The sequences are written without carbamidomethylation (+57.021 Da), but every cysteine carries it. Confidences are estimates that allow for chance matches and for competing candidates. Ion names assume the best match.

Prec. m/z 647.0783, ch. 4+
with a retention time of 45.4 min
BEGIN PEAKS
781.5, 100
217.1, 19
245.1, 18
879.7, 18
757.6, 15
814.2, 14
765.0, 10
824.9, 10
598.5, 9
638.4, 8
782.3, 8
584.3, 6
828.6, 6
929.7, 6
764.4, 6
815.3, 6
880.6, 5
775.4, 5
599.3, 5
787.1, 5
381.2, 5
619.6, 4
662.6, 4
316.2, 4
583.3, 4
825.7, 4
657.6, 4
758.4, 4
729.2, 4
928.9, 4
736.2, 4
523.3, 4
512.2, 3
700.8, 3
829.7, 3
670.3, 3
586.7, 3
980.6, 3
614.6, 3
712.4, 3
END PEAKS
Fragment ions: 381.2 y3, 512.2 y4, 583.3 y5, 670.3 y6, 598.5 y12++, 662.6 y13++, 879.7 y17++, 781.5 y23+++, 824.9 y24+++, 245.1 b2, 316.2 b3, 712.4 b7-NH3, 217.1 a2, 757.6 y22+++ or y7, 814.2 y8 or b24+++
Hits:
* LMAGNELVTEGFKPGQVGSSAMPHK [99%]
PTMs: none
Elemental formula: C112H181N31O35S2
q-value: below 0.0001
Neutral mass: 2584.284 Da

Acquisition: The biological source of the sample is Cutibacterium granulosum DSM 20700. Proteolysis: trypsin. MS instrument: Orbitrap Fusion Lumos | fragmentation: CID. Fragment tolerance: 0.5 m/z.